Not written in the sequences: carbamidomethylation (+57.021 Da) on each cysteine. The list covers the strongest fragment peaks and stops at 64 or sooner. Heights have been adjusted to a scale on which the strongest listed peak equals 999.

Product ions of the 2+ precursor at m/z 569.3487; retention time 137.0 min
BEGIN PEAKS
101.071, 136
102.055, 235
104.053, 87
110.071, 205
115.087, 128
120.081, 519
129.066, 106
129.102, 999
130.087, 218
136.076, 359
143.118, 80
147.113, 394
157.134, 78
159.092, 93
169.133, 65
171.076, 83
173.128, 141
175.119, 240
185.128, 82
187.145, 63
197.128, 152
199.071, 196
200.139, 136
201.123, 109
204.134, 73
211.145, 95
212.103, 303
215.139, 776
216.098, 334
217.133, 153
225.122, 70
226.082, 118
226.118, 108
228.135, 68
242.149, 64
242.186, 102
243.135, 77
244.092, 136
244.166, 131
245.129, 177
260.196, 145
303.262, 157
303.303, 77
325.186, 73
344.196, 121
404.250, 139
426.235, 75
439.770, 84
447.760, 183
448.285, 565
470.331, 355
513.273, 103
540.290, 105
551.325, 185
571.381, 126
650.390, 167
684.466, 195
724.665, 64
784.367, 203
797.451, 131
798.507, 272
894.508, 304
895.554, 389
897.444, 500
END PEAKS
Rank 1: EIPNLTPLIK (high, 99%)
Precursor error: +2.1 ppm; Intensity explained: 42%; Bond coverage: 7 of 9; From protein: Leucine-rich repeat-containing protein 4C (LRRC4C, Q9HCJ2); Organism: Homo sapiens; Precursor neutral mass: 1136.683 Da; Residues the ladder does not order: E1-I2, P7-L8
Ion assignments:
* 102.055 = a1
* 129.102 = y1-18
* 130.087 = y1-17
* 147.113 = y1
* 215.139 = a2
* 225.122 = b2-18
* 242.186 = y2-18
* 243.135 = b2
* 260.196 = y2
* 325.186 = internal IPN
* 426.235 = internal PNLT
* 439.770 = y8-17^2+
* 448.285 = y8^2+
* 470.331 = y4
* 571.381 = y5
* 684.466 = y6
* 798.507 = y7
* 895.554 = y8
Likely also present: NEPFVFSLGK [z=2] - y2 204.134, b2 244.092, y4 404.250, y6 650.390, y7 797.451, y8 894.508

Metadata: organism=Homo sapiens. Experimental condition: material: brain tissue; clinical group: idiopathic Parkinson's disease. Enzymatic digestion was performed using trypsin. Tandem mass spectra were obtained on Q Exactive HF by means of HCD fragmentation.